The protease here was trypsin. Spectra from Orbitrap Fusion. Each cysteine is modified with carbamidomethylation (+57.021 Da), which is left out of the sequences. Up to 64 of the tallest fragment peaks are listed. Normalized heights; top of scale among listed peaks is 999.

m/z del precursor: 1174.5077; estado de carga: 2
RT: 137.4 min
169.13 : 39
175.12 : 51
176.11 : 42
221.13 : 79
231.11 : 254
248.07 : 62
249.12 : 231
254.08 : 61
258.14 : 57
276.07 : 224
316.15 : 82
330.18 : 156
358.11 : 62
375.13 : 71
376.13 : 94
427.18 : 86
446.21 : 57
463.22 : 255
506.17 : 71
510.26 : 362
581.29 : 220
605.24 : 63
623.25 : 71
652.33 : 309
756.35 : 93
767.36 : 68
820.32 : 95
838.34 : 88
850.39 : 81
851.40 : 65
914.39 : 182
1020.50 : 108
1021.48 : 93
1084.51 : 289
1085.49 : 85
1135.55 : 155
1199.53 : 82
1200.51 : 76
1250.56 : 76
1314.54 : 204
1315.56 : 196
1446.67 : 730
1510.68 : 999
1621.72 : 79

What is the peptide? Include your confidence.
  FTVDCSQPVDDGIM[Oxidation]DAASFEK | very strong

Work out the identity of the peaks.
- y4, 510.26
- y5, 581.29
- y6, 652.33
- y7, 767.36
- y8, 914.39
- y10, 1084.51
- y11, 1199.53
- y12, 1314.54
- y14, 1510.68
- b2, 249.12
- b4, 463.22
- b5, 623.25
- b7, 838.34
- y2-H2O, 258.14
- y10-CH4SO, 1020.50
- y12-CH4SO, 1250.56
- y14-CH4SO, 1446.67
- y15-NH3, 1621.72
- b2-H2O, 231.11
- b3-H2O, 330.18
- b5-H2O, 605.24
- b7-H2O, 820.32
- a2, 221.13
- internal-CS, 248.07
- internal-DC, 276.07
- internal-TVD, 316.15
- internal-VDC, 375.13
- internal-PVDD, 427.18

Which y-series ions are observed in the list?
y4, y5, y6, y7, y8, y10, y11, y12 and y14.

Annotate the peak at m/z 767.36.
Peak m/z 767.36 -> y7: the last 7 residues (DAASFEK), charge 1+.

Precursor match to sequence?
Using the theoretical m/z of 1174.5065, one obtains an error of +1.0 ppm.

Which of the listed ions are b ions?
b2, b4, b5 and b7.